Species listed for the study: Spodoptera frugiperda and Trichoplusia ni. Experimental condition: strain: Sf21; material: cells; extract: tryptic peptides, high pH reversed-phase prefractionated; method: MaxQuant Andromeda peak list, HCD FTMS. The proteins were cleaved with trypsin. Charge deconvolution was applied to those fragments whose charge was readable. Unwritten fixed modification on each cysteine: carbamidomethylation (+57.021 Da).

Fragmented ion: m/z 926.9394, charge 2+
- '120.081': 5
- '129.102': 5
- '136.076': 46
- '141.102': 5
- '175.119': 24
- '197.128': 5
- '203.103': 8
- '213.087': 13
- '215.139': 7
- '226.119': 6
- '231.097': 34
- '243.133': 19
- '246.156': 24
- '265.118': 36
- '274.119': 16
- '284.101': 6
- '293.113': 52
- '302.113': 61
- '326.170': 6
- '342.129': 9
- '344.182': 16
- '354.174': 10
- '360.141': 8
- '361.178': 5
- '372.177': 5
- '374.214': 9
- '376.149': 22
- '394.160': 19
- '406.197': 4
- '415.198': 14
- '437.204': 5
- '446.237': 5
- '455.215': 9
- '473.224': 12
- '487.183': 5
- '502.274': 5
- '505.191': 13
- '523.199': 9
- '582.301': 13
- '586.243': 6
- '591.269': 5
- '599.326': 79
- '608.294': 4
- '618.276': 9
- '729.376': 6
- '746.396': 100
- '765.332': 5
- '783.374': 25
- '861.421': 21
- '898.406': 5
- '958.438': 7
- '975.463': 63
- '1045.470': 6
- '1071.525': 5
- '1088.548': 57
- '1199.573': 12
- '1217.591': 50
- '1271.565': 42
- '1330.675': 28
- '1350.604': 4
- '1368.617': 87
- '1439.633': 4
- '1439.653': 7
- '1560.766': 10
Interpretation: YETELEINDFPQQAR
P(correct): 99%
Calculated mass: 1851.8639 Da
Error: +0.2 ppm
Intensity explained: 71%
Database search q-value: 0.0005
Stretches of unproven order: Y1-E2
Ion assignments: [(120.081, "imm. F"), (136.076, "imm. Y"), (175.119, "y1+"), (203.103, "int. ET-CO"), (213.087, "int. ET-H2O"), (215.139, "int. EL-CO"), (226.119, "int. PQ"), (231.097, "int. ET"), (243.133, "int. EL"), (246.156, "y2+"), (265.118, "a2+"), (293.113, "b2+"), (326.170, "int. TEL-H2O"), (342.129, "int. ETE-H2O"), (344.182, "int. TEL"), (360.141, "int. ETE"), (372.177, "int. ELE"), (374.214, "y3+"), (376.149, "b3-H2O+"), (394.160, "b3+"), (473.224, "int. ETEL"), (502.274, "y4+"), (505.191, "b4-H2O+"), (523.199, "b4+"), (582.301, "y5-NH3+"), (599.326, "y5+"), (618.276, "b5-H2O+"), (746.396, "y6+"), (765.332, "b6+"), (861.421, "y7+"), (958.438, "y8-NH3+"), (975.463, "y8+"), (1071.525, "y9-NH3+"), (1088.548, "y9+"), (1199.573, "y10-H2O+"), (1217.591, "y10+"), (1330.675, "y11+"), (1560.766, "y13+")]